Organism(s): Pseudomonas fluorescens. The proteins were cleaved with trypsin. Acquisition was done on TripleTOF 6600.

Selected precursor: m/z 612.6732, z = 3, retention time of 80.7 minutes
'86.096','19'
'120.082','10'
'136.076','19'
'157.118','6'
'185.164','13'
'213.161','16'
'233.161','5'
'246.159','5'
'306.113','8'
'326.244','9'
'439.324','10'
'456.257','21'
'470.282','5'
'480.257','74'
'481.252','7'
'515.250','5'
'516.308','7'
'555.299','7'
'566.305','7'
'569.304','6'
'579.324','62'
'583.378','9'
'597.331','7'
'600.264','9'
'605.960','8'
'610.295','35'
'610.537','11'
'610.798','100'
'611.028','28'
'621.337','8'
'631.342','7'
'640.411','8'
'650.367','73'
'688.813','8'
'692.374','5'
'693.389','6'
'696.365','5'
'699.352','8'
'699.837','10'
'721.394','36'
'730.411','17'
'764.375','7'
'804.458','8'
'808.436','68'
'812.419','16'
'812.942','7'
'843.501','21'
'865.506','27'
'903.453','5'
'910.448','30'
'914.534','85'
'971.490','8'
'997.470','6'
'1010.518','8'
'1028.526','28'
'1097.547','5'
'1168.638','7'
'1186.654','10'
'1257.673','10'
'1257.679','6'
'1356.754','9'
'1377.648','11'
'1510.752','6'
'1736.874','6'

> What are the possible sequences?
VIILGSGPAGYSAAVYAAR
How sure: firm
Lower-ranked matches: none found

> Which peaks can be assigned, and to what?
246.159 is y2; 480.257 is y4; 579.324 is y5; 650.367 is y6; 721.394 is y7; 808.436 is y8; 971.490 is y9; 1028.526 is y10; 699.352 is y15^2; 1510.752 is y16; 812.419 is y17^2; 213.161 is b2; 326.244 is b3; 439.324 is b4; 583.378 is b6; 640.411 is b7; 865.506 is b10; 1186.654 is b13; 1257.679 is b14; 1356.754 is b15; 1010.518 is y10-H2O; 1168.638 is b13-H2O; 185.164 is a2; 86.096 is immonium L/I; 136.076 is immonium Y

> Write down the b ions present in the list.
b2, b3, b4, b6, b7, b10, b13, b14 and b15.